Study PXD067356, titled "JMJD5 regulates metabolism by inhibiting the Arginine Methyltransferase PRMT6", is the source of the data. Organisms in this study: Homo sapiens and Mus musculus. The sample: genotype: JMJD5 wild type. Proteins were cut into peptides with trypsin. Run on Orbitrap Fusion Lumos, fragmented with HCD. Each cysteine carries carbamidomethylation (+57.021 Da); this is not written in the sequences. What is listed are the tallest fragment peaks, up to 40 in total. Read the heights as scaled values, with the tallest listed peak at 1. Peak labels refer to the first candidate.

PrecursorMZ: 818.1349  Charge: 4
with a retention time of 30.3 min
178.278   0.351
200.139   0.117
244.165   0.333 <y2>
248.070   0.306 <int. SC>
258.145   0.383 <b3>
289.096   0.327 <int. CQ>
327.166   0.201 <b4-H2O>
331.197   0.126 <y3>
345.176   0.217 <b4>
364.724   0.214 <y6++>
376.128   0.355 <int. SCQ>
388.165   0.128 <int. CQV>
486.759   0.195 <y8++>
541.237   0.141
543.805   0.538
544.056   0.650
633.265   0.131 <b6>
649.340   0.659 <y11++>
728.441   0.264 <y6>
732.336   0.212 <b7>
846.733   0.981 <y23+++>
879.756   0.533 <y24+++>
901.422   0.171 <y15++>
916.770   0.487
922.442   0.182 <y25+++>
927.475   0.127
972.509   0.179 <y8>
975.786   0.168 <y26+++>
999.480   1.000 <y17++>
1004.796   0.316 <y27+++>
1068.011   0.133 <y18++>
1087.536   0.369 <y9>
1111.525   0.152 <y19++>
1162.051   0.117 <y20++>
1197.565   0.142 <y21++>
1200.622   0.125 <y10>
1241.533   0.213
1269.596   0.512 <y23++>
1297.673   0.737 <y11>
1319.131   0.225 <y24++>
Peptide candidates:
1. SGLSCQVGSATSHPVSCQEPIDEDQRISPK | 99%
Molecular formula: C133H217N41O51S2 | Precursor mass error: +0.5 ppm | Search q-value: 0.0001 | Protein's organism: Homo sapiens | Measured neutral mass: 3268.510 Da